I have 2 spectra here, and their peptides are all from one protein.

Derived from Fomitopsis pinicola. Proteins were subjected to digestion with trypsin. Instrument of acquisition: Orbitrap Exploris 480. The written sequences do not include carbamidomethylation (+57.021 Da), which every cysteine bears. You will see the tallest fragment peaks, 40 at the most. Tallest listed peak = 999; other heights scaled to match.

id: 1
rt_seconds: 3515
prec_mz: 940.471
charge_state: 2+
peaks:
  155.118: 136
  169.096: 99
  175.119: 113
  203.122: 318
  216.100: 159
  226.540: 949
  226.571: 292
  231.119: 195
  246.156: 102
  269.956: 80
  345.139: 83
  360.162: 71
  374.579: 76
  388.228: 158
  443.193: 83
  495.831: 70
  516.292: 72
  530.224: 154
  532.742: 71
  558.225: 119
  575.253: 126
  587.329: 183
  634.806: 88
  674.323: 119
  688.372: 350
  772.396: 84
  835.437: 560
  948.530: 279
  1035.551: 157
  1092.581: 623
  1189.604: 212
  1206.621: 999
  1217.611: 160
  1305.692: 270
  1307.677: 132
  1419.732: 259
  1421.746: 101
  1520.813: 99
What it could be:
  VMETNVNGSLFTAQAAAR, probability 0.99
Peak annotations: 175.119 [y1]; 203.122 [a2]; 216.100 [internal TN]; 231.119 [b2]; 246.156 [y2]; 345.139 [internal ETN]; 360.162 [b3]; 388.228 [y4]; 443.193 [b4-18]; 516.292 [y5]; 558.225 [b5-17]; 575.253 [b5]; 587.329 [y6]; 674.323 [b6]; 688.372 [y7]; 835.437 [y8]; 948.530 [y9]; 1035.551 [y10]; 1092.581 [y11]; 1189.604 [y12-17]; 1206.621 [y12]; 1305.692 [y13]; 1419.732 [y14]

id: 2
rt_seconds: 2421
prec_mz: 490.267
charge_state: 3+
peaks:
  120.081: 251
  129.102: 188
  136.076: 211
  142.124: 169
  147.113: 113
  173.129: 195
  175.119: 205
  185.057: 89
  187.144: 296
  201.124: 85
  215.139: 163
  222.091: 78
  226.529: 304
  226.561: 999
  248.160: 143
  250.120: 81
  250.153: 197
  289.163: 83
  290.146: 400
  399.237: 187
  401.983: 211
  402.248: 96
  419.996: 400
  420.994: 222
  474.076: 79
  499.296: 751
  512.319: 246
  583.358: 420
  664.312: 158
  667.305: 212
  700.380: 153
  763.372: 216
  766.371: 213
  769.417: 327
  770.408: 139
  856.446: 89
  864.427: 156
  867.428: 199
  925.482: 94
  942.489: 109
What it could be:
  RLEIAADSNPLNR, probability 0.99
Peak annotations: 175.119 [y1]; 250.153 [y4(2+)]; 289.163 [y2]; 399.237 [b3]; 402.248 [y3]; 499.296 [y4]; 512.319 [b4]; 583.358 [b5]; 700.380 [y6]; 769.417 [b7]; 856.446 [b8]

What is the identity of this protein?
NAD-binding protein (FOMPIDRAFT_134270, S8G6S7, Fomitopsis schrenkii).

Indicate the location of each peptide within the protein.
VMETNVNGSLFTAQAAAR (204-221), RLEIAADSNPLNR (300-312).

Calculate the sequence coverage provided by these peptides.
They cover 9% of the protein, 31 of its 348 residues.